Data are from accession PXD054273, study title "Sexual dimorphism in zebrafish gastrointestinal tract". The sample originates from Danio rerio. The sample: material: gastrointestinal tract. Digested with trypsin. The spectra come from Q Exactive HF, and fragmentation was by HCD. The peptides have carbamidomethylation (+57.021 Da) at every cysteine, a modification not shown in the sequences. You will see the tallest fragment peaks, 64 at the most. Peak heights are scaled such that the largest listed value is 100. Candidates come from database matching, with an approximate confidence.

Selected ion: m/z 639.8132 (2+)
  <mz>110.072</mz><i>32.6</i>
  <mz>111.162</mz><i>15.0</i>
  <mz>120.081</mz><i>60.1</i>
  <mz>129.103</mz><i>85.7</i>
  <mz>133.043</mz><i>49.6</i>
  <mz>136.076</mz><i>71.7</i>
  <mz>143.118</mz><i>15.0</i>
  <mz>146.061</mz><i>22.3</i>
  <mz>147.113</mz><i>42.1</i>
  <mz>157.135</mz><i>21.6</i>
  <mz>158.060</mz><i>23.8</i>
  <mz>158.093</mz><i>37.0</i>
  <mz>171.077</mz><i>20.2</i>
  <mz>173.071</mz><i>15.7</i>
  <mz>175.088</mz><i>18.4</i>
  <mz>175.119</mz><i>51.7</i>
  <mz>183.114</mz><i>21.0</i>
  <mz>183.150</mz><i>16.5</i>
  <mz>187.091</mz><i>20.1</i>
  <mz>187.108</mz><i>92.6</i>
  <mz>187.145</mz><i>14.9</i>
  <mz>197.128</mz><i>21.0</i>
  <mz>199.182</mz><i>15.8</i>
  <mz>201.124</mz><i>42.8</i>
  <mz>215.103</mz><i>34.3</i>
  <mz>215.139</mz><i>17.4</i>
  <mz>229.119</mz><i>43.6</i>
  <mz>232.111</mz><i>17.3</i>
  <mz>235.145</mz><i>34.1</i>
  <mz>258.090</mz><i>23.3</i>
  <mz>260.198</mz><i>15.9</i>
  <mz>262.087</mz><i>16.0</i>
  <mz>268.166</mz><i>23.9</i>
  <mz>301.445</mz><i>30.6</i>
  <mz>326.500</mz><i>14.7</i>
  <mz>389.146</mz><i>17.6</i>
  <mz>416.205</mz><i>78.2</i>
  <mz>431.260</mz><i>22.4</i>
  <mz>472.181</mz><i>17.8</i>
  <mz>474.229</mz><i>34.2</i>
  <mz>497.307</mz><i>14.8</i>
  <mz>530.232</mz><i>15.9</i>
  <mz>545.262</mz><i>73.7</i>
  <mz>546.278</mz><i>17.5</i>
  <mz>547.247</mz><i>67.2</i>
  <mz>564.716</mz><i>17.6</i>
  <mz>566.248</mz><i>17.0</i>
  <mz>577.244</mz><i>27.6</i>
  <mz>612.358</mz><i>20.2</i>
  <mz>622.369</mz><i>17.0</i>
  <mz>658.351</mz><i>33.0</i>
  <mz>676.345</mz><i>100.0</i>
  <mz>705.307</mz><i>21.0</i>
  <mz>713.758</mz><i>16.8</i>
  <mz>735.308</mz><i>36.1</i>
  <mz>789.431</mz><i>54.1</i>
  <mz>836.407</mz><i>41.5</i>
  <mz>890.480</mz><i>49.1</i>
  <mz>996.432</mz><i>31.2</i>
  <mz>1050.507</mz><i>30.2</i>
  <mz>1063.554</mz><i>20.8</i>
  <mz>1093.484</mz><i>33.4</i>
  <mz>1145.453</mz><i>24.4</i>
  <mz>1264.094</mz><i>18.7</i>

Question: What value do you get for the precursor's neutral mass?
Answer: Taking the proton mass 1.00728 off the m/z and then multiplying by 2 gives 1277.612 Da.

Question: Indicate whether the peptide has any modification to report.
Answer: No.

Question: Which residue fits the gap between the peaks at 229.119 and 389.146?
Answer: The peaks are 160.027 apart, matching cysteine (C) with carbamidomethylation with residue mass 160.031.

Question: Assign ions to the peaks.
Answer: 147.11: y1 +K, 260.20: y2 +L, 431.26: y4 +GN, 676.35: y6 +MN, 789.43: y7 +I, 890.48: y8 +T, 1050.51: y9 +C, 229.12: b2 +LD, 389.15: b3 +C, 129.10: y1-H2O, 472.18: b4-H2O, 201.12: a2, 133.04: imm. C(cam)

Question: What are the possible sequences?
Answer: LDCTIMNGNLK, very strong